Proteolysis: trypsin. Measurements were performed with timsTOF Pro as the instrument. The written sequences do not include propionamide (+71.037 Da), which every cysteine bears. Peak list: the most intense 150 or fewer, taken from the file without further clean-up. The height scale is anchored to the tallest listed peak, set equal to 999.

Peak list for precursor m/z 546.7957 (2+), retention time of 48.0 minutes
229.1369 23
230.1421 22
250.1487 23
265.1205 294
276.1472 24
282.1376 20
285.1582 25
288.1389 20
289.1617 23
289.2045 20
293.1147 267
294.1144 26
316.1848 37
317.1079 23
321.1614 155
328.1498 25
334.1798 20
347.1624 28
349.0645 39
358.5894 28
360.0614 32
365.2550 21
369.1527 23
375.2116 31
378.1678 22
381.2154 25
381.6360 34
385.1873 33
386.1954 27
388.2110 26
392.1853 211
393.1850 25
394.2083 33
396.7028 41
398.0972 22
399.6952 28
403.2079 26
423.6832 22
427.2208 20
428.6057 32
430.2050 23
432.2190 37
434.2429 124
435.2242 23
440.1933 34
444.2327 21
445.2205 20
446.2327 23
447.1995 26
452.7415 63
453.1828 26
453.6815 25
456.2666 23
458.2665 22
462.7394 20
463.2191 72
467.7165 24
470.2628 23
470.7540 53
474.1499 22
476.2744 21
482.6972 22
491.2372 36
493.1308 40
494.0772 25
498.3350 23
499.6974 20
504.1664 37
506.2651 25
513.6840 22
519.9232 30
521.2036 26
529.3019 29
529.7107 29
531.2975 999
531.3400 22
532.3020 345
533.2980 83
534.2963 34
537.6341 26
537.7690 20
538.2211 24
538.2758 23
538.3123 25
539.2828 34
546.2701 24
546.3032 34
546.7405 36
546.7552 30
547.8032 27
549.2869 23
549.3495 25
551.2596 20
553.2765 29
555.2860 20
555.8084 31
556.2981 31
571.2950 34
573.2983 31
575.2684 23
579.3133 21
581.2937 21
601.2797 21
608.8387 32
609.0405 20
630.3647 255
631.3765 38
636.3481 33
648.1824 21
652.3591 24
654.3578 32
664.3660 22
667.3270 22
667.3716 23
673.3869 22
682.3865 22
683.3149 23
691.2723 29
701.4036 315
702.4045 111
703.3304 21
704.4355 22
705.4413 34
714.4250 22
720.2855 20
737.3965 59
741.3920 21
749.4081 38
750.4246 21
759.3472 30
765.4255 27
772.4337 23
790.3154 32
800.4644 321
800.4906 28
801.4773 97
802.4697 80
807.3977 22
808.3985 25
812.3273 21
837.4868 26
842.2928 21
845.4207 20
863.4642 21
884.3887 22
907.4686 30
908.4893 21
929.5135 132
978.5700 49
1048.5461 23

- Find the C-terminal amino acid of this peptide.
  Lysine, i.e. K.

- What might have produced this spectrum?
  YEVAVPLCK
Match probability: 99%

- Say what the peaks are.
  531.30 is y4, 532.30 is y4 iso1, 800.46 is y7, 701.40 is y6, 265.12 is a2, 293.11 is b2, 630.36 is y5, 392.19 is b3, 321.16 is y2, 929.51 is y8, 434.24 is y3, 702.40 is y6 iso1, 463.22 is b4, 393.19 is b3 iso1, 435.22 is a4, 538.28 is prec-NH3++, 772.43 is b7, 288.14 is internal LC

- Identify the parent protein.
  Kinesin light chain 1 (KLC1, Q07866), residues 229 to 237; it is shared, with other genes numbering 2.

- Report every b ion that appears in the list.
  b2, b3, b4 and b7.